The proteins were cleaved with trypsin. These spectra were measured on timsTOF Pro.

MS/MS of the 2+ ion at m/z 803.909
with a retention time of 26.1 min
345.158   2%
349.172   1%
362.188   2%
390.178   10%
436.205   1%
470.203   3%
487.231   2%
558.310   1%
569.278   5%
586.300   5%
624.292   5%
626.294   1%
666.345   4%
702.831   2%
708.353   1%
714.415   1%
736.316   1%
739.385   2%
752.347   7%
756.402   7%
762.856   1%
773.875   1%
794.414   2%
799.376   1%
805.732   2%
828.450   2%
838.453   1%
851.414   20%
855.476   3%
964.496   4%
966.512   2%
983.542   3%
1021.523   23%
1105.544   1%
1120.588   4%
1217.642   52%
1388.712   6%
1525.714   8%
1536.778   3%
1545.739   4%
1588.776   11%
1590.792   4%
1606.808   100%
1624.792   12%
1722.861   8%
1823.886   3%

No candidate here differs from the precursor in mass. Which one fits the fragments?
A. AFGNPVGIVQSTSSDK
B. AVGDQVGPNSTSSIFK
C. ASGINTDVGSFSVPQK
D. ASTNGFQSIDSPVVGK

A, that is, AFGNPVGIVQSTSSDK.

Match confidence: confident
Peak assignments: y3 +SDK at 349.172; y4 +S at 436.205; y6 +ST at 624.292; y7 +Q at 752.347; y8 +V at 851.414; y9 +I at 964.496; y10 +G at 1021.523; y11 +V at 1120.588; y12 +P at 1217.642; y13 2+ +N at 666.345; y14 +G at 1388.712; b4 at 390.178; b5 +P at 487.231; b6 +V at 586.300; b8 +GI at 756.402; b9 +V at 855.476; b10 +Q at 983.542; b5-NH3 at 470.203; b6-NH3 at 569.278; b7-NH3 at 626.294; b8-NH3 at 739.385; b9-NH3 at 838.453; b10-NH3 at 966.512; prec at 1606.808